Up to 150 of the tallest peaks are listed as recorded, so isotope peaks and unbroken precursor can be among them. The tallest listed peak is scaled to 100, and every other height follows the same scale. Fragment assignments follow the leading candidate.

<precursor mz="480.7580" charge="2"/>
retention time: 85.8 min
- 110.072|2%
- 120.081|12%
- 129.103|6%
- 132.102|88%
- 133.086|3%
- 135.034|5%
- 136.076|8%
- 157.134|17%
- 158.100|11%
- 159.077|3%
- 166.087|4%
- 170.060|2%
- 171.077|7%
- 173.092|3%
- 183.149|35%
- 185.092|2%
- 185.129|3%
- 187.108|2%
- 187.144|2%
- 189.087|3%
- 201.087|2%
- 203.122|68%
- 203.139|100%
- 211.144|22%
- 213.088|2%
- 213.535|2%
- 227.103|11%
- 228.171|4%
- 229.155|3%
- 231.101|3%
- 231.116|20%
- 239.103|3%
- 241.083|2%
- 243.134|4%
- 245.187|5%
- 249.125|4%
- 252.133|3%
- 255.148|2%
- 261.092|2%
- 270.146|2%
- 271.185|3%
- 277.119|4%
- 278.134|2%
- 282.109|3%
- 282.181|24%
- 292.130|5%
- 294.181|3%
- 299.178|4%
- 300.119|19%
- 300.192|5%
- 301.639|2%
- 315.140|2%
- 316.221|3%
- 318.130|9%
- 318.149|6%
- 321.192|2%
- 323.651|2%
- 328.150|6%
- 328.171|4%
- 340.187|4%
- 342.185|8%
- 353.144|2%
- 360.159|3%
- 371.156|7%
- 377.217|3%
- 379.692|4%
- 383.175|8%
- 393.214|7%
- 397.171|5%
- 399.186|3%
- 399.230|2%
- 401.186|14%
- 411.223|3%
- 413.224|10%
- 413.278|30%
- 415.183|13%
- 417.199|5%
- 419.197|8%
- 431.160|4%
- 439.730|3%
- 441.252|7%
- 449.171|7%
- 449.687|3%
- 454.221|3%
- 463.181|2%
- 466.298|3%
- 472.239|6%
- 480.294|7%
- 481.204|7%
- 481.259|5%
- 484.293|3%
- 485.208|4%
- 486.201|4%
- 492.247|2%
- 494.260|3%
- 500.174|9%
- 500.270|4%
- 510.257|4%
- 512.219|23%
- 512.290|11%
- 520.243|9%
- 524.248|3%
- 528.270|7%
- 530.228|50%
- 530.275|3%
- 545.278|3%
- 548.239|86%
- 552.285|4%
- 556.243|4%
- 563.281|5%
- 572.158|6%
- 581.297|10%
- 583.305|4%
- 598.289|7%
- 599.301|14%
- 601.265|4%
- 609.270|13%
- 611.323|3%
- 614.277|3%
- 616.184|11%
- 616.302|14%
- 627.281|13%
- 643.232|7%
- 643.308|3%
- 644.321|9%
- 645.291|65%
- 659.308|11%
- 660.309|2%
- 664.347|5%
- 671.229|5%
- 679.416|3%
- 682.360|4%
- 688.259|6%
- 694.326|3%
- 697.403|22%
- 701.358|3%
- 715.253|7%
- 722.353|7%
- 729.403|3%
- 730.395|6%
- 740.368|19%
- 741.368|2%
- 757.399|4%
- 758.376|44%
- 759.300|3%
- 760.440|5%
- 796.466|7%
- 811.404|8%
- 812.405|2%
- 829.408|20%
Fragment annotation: y1 = 132.102; internal ST-H2O = 171.077; internal PL-CO = 183.149; y2-H2O = 185.129; internal VS = 187.108; internal ST = 189.087; a2 = 203.122; y2 = 203.139; internal PL = 211.144; internal EP = 227.103; b2 = 231.116; internal PLA = 282.181; internal STE-H2O = 300.119; y3 = 316.221; internal STE = 318.130; b3 = 318.149; internal TEP = 328.150; internal EPL = 340.187; b4-H2O = 401.186; internal EPLA = 411.223; y4 = 413.278; internal STEP = 415.183; internal VSTE = 417.199; b4 = 419.197; a5 = 520.243; b5-H2O = 530.228; b5 = 548.239; b6-H2O = 627.281; b6 = 645.291; y7 = 730.395; b7-H2O = 740.368; b7-H2O iso1 = 741.368; b7 = 758.376; b8-H2O = 811.404; b8-H2O iso1 = 812.405; b8 = 829.408
Rank 1: MVSTEPLAL (confidence 0.99)
Monoisotopic mass: 959.4998 Da | Mass error: +1.7 ppm | Share of listed intensity explained: 58% | Bonds covered: 7 of 8 | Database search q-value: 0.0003 | Organism: Homo sapiens | Precursor neutral mass: 959.501 Da | Order taken from the database: M1-V2

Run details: Sample origin: Homo sapiens. Sample details: material: primary tumor tissue (large intestine); clinical group: colorectal adenocarcinoma; extract: HLA class I peptides (W6/32 immunoprecipitation). No enzymatic digestion preceded the measurement of these peptides. What were the spectra measured on? Orbitrap Ascend.